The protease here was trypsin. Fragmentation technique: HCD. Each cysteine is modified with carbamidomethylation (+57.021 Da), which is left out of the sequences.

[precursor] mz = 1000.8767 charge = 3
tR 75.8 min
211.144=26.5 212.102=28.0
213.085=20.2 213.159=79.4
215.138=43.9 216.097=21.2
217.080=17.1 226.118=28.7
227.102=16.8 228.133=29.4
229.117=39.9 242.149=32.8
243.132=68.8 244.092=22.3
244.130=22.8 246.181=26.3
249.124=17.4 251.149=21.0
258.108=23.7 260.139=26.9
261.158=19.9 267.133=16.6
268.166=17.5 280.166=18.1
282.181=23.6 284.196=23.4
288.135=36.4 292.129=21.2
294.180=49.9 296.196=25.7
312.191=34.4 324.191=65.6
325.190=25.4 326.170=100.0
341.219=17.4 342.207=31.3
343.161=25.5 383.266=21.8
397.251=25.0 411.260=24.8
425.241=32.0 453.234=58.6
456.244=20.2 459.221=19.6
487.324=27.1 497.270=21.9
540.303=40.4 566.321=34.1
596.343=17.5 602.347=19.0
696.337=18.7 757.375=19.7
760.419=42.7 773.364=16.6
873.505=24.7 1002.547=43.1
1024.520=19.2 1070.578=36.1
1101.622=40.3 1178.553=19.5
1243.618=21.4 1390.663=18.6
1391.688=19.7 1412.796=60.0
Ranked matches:
  IVTGGSVLESEGNFVVPTIVEISADAAVVK: 0.90
Modifications: none; Mass error: +0.5 ppm; Bond coverage: 10 of 29; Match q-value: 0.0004; Measured neutral mass: 2999.608 Da; Residues the ladder does not order: I1-V2, T3-N13, F14-V16, P17-I19, S23-A24, A26-V28, V29-K30
Fragment annotation:
246.181  y2
487.324  y5
602.347  y6
760.419  y8
873.505  y9
1002.547  y10
1101.622  y11
1412.796  y14
213.159  b2
1243.618  b13
296.196  b3-H2O
497.270  b6-H2O
596.343  b7-H2O
216.097  internal TGG
226.118  internal GSV-H2O
242.149  internal AAV
244.130  internal GSV
258.108  internal ADA
294.180  internal PTI-H2O
312.191  internal PTI
341.219  internal AAVV
411.260  internal VPTI
540.303  internal PTIVE